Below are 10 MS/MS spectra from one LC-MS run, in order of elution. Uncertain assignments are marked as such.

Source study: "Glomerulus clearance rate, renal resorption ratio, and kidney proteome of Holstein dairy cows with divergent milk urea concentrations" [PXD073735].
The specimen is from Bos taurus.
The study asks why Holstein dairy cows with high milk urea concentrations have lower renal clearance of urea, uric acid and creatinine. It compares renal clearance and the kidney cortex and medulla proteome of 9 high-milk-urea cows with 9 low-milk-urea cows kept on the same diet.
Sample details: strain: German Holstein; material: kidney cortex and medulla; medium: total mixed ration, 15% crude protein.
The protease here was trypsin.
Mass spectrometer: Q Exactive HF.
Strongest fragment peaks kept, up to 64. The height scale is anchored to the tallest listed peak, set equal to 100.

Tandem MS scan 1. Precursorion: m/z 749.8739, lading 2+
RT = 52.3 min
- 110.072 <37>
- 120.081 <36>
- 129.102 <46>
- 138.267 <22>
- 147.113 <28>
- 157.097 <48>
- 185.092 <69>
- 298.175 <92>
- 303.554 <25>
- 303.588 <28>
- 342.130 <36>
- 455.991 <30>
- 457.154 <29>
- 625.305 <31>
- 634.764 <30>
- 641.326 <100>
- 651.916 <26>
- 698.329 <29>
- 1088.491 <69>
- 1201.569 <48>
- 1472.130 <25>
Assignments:
- y1, 147.113
- y6, 698.329
- y9, 1088.491
- y10, 1201.569
- b2, 185.092
- b3, 298.175
- y1-H2O, 129.102
- a2, 157.097
- Imm-F, 120.081
Suggested sequence: SPIIFENP[Oxidation]TYSSK [doubtful, 35%]

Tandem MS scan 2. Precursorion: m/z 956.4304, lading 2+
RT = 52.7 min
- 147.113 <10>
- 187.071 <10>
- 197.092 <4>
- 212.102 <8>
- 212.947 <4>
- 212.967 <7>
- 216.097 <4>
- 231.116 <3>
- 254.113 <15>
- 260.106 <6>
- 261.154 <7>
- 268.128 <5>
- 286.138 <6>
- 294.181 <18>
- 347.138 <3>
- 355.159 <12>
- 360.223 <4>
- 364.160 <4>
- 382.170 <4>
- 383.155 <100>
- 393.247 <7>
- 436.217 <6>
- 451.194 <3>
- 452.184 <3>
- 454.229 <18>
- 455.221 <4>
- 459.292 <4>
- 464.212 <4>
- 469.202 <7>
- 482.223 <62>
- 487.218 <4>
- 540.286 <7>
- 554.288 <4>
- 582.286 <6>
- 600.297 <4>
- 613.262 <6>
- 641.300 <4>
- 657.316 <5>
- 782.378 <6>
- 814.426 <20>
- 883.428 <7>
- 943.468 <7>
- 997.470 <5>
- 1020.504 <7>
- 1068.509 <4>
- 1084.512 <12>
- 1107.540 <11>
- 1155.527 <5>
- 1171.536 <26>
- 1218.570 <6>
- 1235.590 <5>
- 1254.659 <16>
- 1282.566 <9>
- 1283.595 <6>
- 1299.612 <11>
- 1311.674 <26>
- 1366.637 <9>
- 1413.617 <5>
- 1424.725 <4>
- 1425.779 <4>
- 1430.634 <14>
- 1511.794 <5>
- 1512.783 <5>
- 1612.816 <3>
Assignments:
- y1, 147.113
- y2, 294.181
- y3, 393.247
- y4, 540.286
- y6, 782.378
- y7, 883.428
- y8, 997.470
- y9, 1084.512
- y10, 1171.536
- y11, 1299.612
- y12, 1430.634
- b2, 197.092
- b3, 254.113
- b4, 383.155
- b5, 482.223
- b6, 613.262
- y9-CH4SO, 1020.504
- y10-CH4SO, 1107.540
- y11-CH4SO, 1235.590
- y11-NH3, 1282.566
- y11-H2O++, 641.300
- y12-CH4SO, 1366.637
- y12-NH3, 1413.617
- b5-H2O, 464.212
- a4, 355.159
- a5, 454.229
- internal-GE, 187.071
- internal-QS, 216.097
- internal-VM, 231.116
- internal-MQ, 260.106
- internal-GEV-H2O, 268.128
- internal-GEV, 286.138
- internal-MQS, 347.138
Suggested sequence: VN[Ammonia-loss]GEVMQSSNTNQM[Oxidation]VFK [leaning, 70%]

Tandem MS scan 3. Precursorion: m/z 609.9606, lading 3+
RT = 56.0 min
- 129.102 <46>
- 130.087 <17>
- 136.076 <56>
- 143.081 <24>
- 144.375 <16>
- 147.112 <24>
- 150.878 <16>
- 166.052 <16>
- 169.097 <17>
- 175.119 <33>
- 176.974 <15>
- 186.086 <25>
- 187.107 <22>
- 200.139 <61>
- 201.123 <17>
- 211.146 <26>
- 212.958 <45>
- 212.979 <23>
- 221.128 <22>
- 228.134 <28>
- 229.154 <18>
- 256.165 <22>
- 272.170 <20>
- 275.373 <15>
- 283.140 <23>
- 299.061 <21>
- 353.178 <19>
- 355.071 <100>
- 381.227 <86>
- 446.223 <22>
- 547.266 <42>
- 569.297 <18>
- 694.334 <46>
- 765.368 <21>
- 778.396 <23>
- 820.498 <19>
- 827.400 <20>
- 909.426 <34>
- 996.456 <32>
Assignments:
- y1, 175.119
- y2, 272.170
- y3, 446.223
- y4, 547.266
- y5, 694.334
- y6, 765.368
- y8, 909.426
- y9, 996.456
- b2, 228.134
- a2, 200.139
- Imm-Y, 136.076
Suggested sequence: NLYAEQLSGSAFTC[Propionamide]PR [confident, 99%]
PTMs: propionamide on C14; From protein: Homogentisate 1,2-dioxygenase (HGD, A0A3Q1N7G4); Cleavage: one end was not made by the enzyme; Residues whose order the peaks leave open: N1-L2, Y3-L7, G9-S10

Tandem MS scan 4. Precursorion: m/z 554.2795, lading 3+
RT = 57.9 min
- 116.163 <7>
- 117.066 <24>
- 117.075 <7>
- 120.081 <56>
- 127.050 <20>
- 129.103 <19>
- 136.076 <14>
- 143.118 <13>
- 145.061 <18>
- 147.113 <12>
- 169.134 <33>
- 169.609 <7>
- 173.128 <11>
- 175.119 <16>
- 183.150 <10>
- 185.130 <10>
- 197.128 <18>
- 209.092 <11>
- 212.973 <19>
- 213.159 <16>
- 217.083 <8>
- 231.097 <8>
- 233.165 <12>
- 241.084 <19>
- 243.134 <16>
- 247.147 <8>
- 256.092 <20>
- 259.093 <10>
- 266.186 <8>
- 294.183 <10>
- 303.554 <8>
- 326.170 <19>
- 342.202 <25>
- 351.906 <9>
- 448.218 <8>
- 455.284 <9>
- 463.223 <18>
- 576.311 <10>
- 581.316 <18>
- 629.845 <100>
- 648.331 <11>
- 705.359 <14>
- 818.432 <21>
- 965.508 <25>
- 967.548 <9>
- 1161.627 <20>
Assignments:
- y1, 147.113
- y3, 463.223
- y4, 576.311
- y5, 705.359
- y6, 818.432
- y7, 965.508
- y9, 1161.627
- y9++, 581.316
- y10++, 629.845
- b2, 145.061
- y1-H2O, 129.103
- b2-H2O, 127.050
- b3-H2O, 256.092
- a2, 117.066
- internal-PV-CO, 169.134
- internal-PV, 197.128
- internal-SE, 217.083
- internal-EE-CO, 231.097
- internal-EE-H2O, 241.084
- internal-LE, 243.134
- internal-EE, 259.093
- internal-PPV, 294.183
- Imm-F, 120.081
- Imm-Y, 136.076
Suggested sequence: GSEEPPVFLEIH[Oxidation]YK [tentative, 40%]

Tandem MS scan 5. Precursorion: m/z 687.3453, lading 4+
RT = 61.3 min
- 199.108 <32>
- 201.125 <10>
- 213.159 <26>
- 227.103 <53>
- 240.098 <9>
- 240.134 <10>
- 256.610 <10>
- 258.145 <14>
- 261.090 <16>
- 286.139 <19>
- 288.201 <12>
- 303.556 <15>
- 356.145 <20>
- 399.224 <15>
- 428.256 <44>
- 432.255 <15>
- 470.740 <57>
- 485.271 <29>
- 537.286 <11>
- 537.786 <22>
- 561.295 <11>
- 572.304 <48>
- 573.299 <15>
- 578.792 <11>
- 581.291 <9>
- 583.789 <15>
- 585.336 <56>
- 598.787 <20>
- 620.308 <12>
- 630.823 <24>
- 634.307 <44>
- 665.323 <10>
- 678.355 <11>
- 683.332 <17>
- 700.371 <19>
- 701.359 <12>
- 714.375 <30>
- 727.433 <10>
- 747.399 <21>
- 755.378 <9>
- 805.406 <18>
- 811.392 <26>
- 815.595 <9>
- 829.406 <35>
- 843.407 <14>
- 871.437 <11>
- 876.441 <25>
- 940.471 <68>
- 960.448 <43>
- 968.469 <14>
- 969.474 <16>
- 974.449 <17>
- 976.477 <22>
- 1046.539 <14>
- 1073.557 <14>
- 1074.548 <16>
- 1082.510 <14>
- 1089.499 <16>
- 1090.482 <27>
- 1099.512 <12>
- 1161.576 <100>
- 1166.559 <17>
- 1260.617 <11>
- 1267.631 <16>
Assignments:
- y2, 288.201
- y5, 585.336
- y6, 714.375
- y7, 843.407
- y8, 940.471
- y8++, 470.740
- y10, 1166.559
- y10++, 583.789
- b10, 976.477
- b12, 1267.631
- b12++, 634.307
- b14++, 747.399
- internal-EPE, 356.145
Suggested sequence: APSSPNSHVVYQLLSPEPEEPAELR [fairly confident, 90%]
PTMs: none; From protein: Cadherin-16 (CDH16, Q5E9G7); Cleavage: one end was not made by the enzyme; Residues whose order the peaks leave open: A1-V10, Y11-Q12, P16-E17, P21-E23, L24-R25

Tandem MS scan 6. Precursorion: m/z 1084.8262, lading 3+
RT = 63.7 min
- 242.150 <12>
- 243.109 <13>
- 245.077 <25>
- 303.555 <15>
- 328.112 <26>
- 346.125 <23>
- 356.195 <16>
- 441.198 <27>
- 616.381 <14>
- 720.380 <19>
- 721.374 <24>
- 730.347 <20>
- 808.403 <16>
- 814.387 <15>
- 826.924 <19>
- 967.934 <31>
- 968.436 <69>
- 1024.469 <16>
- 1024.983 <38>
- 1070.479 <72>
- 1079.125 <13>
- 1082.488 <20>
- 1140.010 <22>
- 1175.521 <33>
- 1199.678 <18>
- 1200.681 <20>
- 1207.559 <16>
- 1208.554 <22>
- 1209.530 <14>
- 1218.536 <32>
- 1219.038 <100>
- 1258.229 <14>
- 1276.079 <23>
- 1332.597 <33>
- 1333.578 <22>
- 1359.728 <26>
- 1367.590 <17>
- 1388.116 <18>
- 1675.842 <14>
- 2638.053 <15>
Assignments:
- y6, 730.347
- y9, 1070.479
- y10, 1207.559
- y18++, 968.436
- y19++, 1024.983
- y20++, 1082.488
- y21++, 1140.010
- y22++, 1175.521
- y23++, 1219.038
- y25++, 1332.597
- b2, 245.077
- b3, 346.125
- b7, 814.387
- y26-NH3++, 1388.116
- b3-H2O, 328.112
- b4-H2O, 441.198
- internal-LQ, 242.150
- internal-QN, 243.109
- internal-LQN, 356.195
- y10 isotope, 1208.554
Suggested sequence: DETLQNISADDLPDSASQ[Deamidated]AAHPQDSAFSYR as its M+2 isotope [tentative, 45%]; alternatively DETLQNISADDLPDSASQAAHPQDSAFSYR as its M+3 isotope [tentative, 45%]
The extra dalton could be deamidation or an isotope peak.
From protein: GTPase-activating protein and VPS9 domain-containing protein 1 (GAPVD1, A5D794)

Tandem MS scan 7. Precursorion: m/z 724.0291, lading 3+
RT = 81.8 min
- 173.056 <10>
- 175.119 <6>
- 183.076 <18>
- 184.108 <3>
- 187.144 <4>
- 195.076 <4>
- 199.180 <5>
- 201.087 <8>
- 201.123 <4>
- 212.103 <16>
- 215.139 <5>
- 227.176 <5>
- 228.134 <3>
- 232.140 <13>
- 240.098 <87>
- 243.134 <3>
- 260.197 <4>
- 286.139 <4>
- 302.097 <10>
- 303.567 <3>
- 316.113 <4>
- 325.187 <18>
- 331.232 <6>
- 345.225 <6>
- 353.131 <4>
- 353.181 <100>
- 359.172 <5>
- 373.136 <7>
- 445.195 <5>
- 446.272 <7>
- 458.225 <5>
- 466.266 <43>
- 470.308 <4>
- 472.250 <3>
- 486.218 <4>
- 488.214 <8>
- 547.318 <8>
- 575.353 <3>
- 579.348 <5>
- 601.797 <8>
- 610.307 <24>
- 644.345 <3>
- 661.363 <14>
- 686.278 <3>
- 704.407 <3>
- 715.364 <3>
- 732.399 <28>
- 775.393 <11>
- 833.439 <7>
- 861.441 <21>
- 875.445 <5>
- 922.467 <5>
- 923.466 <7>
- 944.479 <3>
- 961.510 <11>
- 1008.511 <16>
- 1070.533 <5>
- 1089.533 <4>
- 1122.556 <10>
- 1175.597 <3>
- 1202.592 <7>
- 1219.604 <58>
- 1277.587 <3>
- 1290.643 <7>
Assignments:
- y1, 175.119
- y2, 232.140
- y3, 345.225
- y4, 446.272
- y5, 547.318
- y6, 661.363
- y7, 732.399
- y8, 861.441
- y9, 1008.511
- y10, 1122.556
- y11, 1219.604
- y11++, 610.307
- y12, 1290.643
- b2, 183.076
- b3, 240.098
- b4, 353.181
- b5, 466.266
- b6, 579.348
- y11-NH3++, 601.797
- a3, 212.103
- a4, 325.187
- internal-GD, 173.056
- internal-TI-CO, 187.144
- internal-LL-CO, 199.180
- internal-EA, 201.087
- internal-TI, 215.139
- internal-LL, 227.176
- internal-GGL, 228.134
- internal-LGD, 286.139
- internal-GDE, 302.097
- internal-DEA, 316.113
- internal-PNF, 359.172
- internal-GDEA, 373.136
- internal-PNFE, 488.214
Suggested sequence: [Formyl]-PGGLLLGDEAPNFEANTTIGR [fairly confident, 90%]
PTMs: formylation on the N-terminus; From protein: Peroxiredoxin-6 (PRDX6, O77834); Residues whose order the peaks leave open: P1-G2, G7-E9

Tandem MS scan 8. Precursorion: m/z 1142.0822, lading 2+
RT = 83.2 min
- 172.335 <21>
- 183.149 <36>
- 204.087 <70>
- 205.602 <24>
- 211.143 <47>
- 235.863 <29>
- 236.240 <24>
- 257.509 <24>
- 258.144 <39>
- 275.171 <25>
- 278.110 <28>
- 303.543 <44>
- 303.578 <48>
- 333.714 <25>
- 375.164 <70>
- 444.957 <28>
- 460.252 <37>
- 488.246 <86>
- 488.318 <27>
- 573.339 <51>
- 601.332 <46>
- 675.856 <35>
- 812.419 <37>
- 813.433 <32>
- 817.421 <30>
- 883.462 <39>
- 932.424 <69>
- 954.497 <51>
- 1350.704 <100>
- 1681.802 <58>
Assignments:
- y2, 275.171
- y6, 812.419
- y7, 883.462
- y8, 954.497
- y11, 1350.704
- y11++, 675.856
- y14, 1681.802
- b2, 211.143
- b4, 488.246
- b5, 601.332
- b7, 817.421
- b8, 932.424
- y2-NH3, 258.144
- a2, 183.149
- a4, 460.252
- a5, 573.339
- internal-YN, 278.110
- internal-PYN, 375.164
Suggested sequence: LPYNITDDPWLAAYNFLQK as its M+1 isotope [confident, 99%]
PTMs: none; From protein: Phospholipase A-2-activating protein (PLAA, A7Z055); Residues whose order the peaks leave open: L1-P2, Y3-N4, T6-D7, P9-L11, Y14-L17, Q18-K19

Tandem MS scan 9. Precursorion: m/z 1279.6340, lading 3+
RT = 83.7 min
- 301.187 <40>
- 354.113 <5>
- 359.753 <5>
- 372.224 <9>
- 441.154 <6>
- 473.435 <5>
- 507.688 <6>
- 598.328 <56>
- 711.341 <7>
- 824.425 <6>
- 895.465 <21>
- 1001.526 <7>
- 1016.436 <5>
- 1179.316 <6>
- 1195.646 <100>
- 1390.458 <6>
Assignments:
- y3, 301.187
- y4, 372.224
- y12, 1195.646
- y12++, 598.328
Suggested sequence: VSGILFNDEMDDFSSPNIINQFGVPPSPANFIAPGK as its M+2 isotope [tentative, 50%]

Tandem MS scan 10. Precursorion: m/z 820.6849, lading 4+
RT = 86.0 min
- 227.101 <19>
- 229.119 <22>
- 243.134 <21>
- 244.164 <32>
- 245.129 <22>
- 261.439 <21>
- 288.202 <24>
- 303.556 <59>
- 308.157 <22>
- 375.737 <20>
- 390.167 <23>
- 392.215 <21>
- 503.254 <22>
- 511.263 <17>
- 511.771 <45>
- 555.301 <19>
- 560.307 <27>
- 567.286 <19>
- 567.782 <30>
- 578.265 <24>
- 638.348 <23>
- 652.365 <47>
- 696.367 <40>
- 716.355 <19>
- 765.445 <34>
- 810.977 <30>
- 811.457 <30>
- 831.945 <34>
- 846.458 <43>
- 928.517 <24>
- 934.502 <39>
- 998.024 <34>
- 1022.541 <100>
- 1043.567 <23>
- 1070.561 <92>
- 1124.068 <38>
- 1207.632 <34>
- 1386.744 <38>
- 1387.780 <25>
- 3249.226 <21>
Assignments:
- y9, 1070.561
- y10, 1207.632
- y12++, 696.367
- y15++, 831.945
- y18++, 998.024
- b2, 229.119
- b6, 638.348
- b3-H2O, 308.157
- internal-PAQLLE, 652.365
Suggested sequence: DLPAQLLELYQQGFSLAALHPFVQPTPER as its M+1 isotope [fairly confident, 85%]
PTMs: none; From protein: Raftlin, lipid raft linker 1 (RFTN1, A0AAA9T9U8); Residues whose order the peaks leave open: D1-L2, P3-L6, L7-Q11, Q12-F14, S15-A17, A18-L19, P21-R29